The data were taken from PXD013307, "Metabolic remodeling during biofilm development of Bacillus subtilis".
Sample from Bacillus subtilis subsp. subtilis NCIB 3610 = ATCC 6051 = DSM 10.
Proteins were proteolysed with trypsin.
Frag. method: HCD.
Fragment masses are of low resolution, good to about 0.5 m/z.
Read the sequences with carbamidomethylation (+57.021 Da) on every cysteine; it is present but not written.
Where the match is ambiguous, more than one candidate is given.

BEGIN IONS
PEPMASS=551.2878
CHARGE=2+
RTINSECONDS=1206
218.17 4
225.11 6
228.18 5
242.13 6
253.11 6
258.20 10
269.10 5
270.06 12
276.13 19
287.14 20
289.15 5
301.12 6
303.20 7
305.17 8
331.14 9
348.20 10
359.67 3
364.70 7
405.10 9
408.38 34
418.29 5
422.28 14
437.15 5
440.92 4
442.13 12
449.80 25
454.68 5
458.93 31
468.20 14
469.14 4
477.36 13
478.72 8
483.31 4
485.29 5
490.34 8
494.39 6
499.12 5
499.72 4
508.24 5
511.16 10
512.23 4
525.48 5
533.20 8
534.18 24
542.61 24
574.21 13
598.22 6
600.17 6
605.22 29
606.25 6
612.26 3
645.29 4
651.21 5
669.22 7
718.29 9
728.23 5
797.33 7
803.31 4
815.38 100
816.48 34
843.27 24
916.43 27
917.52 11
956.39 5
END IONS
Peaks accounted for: {"218.17": "y2", "269.10": "b3-H2O", "270.06": "b3-NH3", "287.14": "b3 or y3-H2O", "303.20": "y5^2", "305.17": "y3", "359.67": "y6^2", "408.38": "y7^2", "449.80": "y8-H2O^2", "458.93": "y8^2", "468.20": "y4", "469.14": "y4 isotope", "605.22": "y5", "718.29": "y6", "797.33": "b7", "815.38": "y7", "816.48": "y7 isotope", "916.43": "y8", "917.52": "y8 isotope"}
Assignment: NATPIHYSAK (99%)
Modified residues: none
Precursor error: -0.4 ppm
Bond coverage: 7 of 9
Source protein: Toxin YokI (yokI, O31998)
Position in protein: 198-207
Species: Bacillus subtilis
Order not shown by the fragments: N1-A2, A9-K10